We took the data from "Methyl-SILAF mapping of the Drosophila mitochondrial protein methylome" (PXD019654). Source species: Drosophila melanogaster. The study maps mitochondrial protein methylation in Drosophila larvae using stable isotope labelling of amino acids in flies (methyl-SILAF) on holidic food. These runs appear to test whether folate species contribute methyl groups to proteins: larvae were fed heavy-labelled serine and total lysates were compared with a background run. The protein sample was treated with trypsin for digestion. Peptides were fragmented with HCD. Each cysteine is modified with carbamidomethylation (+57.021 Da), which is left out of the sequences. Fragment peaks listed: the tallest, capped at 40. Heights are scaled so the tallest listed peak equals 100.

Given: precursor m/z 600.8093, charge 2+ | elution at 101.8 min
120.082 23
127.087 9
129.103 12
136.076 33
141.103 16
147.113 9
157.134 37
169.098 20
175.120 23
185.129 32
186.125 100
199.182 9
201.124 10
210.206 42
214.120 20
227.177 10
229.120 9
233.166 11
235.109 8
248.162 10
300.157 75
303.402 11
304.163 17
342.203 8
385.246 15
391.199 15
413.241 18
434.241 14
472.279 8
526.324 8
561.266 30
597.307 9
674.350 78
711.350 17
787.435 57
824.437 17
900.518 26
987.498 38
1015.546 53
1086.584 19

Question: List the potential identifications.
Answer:
1. NVYINYWTK - confident, 99%

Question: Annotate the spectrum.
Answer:
- 129.103: y1-H2O+
- 136.076: immonium Y
- 147.113: y1+
- 186.125: a2+
- 214.120: b2+
- 248.162: y2+
- 391.199: internal YIN
- 434.241: y3+
- 597.307: y4+
- 711.350: y5+
- 824.437: y6+
- 987.498: y7+
Probably mixed in: LADLLLQEER, charge 2, m/z 600.34; its peaks: y1+ 175.120, b2+ 185.129, b3+ 300.157, y2+ 304.163, b4+ 413.241, b5+ 526.324, y4+ 561.266, y5+ 674.350, y6+ 787.435, y7+ 900.518, y8+ 1015.546, y9+ 1086.584